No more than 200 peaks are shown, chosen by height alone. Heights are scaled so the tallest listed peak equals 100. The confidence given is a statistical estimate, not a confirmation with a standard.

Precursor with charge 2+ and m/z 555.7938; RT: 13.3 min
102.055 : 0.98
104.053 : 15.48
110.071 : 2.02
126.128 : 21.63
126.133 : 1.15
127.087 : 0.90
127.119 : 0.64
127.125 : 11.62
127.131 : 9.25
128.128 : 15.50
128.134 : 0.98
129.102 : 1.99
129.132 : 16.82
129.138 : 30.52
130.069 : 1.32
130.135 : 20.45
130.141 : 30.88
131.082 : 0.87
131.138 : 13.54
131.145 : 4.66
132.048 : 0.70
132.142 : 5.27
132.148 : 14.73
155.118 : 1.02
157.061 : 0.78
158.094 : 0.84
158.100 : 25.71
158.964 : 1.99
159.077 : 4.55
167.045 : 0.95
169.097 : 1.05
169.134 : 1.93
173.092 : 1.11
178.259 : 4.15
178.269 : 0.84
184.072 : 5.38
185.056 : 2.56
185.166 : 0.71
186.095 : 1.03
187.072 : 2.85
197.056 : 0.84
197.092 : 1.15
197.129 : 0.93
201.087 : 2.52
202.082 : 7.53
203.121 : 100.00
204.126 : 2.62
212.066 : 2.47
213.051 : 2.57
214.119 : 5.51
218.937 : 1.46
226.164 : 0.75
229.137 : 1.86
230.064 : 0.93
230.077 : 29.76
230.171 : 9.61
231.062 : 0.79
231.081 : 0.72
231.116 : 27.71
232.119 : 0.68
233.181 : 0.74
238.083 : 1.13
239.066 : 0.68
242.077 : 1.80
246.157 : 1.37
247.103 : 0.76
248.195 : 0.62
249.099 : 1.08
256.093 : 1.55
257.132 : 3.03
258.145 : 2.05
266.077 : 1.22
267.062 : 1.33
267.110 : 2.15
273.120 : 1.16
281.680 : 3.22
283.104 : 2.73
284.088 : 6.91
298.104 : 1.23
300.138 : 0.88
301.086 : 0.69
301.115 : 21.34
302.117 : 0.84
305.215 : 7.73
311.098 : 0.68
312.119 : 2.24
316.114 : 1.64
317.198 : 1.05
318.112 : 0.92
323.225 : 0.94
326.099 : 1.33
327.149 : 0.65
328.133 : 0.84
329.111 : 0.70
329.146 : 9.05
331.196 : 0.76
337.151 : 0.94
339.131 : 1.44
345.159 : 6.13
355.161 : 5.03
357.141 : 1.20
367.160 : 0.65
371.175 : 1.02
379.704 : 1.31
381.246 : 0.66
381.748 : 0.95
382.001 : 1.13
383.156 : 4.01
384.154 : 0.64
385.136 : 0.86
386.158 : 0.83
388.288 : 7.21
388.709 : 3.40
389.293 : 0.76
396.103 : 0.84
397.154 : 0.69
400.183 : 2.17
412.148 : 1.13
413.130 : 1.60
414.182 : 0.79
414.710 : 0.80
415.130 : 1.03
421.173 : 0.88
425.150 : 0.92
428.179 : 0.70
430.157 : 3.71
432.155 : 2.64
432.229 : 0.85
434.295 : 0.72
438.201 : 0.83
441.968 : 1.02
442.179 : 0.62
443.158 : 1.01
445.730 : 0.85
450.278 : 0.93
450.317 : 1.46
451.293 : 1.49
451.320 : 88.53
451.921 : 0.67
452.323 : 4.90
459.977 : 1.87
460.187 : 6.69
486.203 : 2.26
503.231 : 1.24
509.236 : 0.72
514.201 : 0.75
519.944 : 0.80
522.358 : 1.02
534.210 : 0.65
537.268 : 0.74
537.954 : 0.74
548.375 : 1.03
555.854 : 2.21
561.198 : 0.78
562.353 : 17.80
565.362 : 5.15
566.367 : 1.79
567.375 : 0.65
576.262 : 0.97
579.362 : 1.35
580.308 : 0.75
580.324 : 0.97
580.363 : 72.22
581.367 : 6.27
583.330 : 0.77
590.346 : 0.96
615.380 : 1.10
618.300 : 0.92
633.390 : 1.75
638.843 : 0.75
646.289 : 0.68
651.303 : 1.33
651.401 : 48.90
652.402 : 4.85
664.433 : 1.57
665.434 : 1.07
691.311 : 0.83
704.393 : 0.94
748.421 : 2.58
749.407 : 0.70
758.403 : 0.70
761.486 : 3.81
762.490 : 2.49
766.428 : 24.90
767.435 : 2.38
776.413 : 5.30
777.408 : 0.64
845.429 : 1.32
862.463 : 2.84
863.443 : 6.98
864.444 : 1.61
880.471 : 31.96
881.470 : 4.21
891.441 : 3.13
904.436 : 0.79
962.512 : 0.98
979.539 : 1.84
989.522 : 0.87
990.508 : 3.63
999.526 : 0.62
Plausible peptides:
  MVNDAEK[TMTpro]: 0.99
Mods: a TMTpro tag on K7
Chemical formula: C40[13C]7H80N10[15N]2O16S
Monoisotopic mass: 1109.5711 Da
Explained intensity: 77%
Taxon: Mus musculus
Measured neutral mass: 1109.573 Da
Labelled peaks: 203.121 a2, 451.320 y1, 580.363 y2, 651.401 y3, 880.471 y5, 130.141 reporter ion, 129.138 reporter ion, 230.077 int(ND), 231.116 b2, 766.428 y4, 126.128 reporter ion, 301.115 int(NDA), 130.135 reporter ion, 562.353 y2-H2O, 129.132 reporter ion, 128.128 reporter ion, 104.053 imm M, 132.148 reporter ion, 131.138 reporter ion, 127.125 reporter ion, 127.131 reporter ion, 329.146 int(VND), 305.215 tag ion, 202.082 int(ND-CO), 863.443 y5-NH3, 460.187 b4, 581.367 y2 M+1, 345.159 b3, 214.119 int(VN), 132.142 reporter ion, 452.323 y1 M+1, 652.402 y3 M+1, 131.145 reporter ion, 159.077 int(DA-CO), 881.470 y5 M+1, 430.157 int(NDAE), 187.072 int(DA), 862.463 y5-H2O, 204.126 a2 M+1, 748.421 y4-H2O, 201.087 int(AE), 767.435 y4 M+1, 400.183 int(VNDA), 979.539 y6, 633.390 y3-H2O, 316.114 int(DAE), 864.444 y5-NH3 M+1, 298.104 int(DAE-H2O), 126.133 reporter ion, 173.092 int(AE-CO), 443.158 b4-NH3, 962.512 y6-NH3, 128.134 reporter ion, 102.055 imm E, 432.229 y5-NH3^2, 302.117 int(NDA) M+1, 328.133 b3-NH3, 514.201 b5-NH3, 231.081 int(ND) M+1, 434.295 y1-NH3, 749.407 y4-NH3, 232.119 b2 M+1, 327.149 b3-H2O, 127.119 reporter ion, 442.179 b4-H2O

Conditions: The sample comes from Mus musculus. Digestion was done with trypsin. Fragmentation was carried out by HCD, with Orbitrap Fusion Lumos as the instrument.